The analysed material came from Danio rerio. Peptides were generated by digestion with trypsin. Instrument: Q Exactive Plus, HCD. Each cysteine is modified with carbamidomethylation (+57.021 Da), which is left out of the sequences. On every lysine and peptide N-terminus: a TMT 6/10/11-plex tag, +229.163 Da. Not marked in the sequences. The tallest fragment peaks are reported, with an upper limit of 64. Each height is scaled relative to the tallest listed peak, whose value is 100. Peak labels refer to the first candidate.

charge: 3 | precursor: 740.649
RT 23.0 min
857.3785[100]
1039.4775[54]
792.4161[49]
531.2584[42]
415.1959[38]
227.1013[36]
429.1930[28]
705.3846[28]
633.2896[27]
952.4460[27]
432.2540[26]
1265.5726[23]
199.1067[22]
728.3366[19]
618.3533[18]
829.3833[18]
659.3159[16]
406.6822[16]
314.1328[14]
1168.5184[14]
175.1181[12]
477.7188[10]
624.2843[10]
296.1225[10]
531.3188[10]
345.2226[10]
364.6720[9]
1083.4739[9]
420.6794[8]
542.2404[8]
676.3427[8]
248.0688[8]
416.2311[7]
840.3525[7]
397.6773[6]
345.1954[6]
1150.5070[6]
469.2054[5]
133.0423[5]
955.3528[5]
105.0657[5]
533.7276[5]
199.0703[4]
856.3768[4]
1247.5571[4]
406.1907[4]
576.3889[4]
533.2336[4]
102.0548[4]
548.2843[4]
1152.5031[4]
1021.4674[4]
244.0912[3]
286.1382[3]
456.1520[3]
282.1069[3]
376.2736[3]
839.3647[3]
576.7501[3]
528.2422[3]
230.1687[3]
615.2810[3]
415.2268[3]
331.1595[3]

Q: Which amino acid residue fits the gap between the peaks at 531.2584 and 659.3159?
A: Difference 128.0575, in line with glutamine (Q) (residue mass 128.0586).

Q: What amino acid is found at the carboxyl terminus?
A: Arginine, written R.

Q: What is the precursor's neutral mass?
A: Take the m/z, subtract 1.00728, multiply what remains by 3, and you get 2218.925 Da.

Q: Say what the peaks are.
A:
102.0548 → Imm-E
133.0423 → Imm-C(cam)
175.1181 → y1
199.1067 → int. EP-CO
227.1013 → int. EP
230.1687 → whole tag
244.0912 → int. DQ
248.0688 → int. SC
296.1225 → int. PES-H2O
314.1328 → int. PES
331.1595 → int. SVSG
345.1954 → b1
345.2226 → y3
415.2268 → y4-NH3
416.2311 → b2
432.2540 → y4
531.2584 → b3
531.3188 → y5
618.3533 → y6
624.2843 → y12-H2O++
633.2896 → y12++
659.3159 → b4
705.3846 → y7
728.3366 → b5-H3PO4
792.4161 → y8
857.3785 → b6-H3PO4
952.4460 → y9
955.3528 → b6
1021.4674 → y10-H2O
1039.4775 → y10
1083.4739 → b8-H3PO4
1150.5070 → y11-H2O
1168.5184 → y11
1247.5571 → y12-H2O
1265.5726 → y12

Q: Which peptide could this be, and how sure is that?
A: DADQS(ph)EPESCSSSVSGLR [99%]

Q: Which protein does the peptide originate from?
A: Deoxynucleotidyltransferase terminal-interacting protein 2 (dnttip2, A0A8N7UZA2), residues 199 to 216.

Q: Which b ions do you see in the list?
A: b1, b2, b3, b4 and b6.

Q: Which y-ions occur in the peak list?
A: y1, y3, y4, y5, y6, y7, y8, y9, y10, y11 and y12.

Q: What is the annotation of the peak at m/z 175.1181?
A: The m/z 175.1181 peak is y1, meaning the last residue (R), charge 1+.